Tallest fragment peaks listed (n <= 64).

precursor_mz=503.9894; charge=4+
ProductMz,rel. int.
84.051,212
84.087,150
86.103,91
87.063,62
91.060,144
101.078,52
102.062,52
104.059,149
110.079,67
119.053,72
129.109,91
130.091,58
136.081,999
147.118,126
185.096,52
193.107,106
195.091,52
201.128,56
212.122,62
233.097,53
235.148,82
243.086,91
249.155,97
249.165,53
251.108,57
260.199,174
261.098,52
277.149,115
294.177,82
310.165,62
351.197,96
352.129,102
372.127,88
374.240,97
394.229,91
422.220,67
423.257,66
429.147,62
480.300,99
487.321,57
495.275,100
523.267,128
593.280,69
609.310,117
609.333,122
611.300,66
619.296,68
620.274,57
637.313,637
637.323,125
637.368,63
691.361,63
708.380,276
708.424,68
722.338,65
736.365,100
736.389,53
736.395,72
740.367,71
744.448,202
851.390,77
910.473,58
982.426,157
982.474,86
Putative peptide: RHGATNVMDYQEMGYLK, probability 99%
Explained intensity: 38%; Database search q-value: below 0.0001
Assigned peaks:
y1 147.12
y2 260.20
y3 423.26
y4 480.30
y5 611.30
y6 740.37
b2 294.18
b3 351.20
b4 422.22
b5 523.27
b6 637.31
b7 736.39
b9 982.47
y1-NH3 130.09
y6-H2O 722.34
y7-NH3 851.39
b2-NH3 277.15
b6-H2O 619.30
b6-NH3 620.27
b6-H2O^2 310.17
a1 129.11
a4 394.23
a5 495.28
a6 609.33
int MGY 352.13

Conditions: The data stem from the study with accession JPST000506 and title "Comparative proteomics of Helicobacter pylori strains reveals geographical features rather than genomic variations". Sample details: organism: Helicobacter pylori. Proteins were digested with trypsin.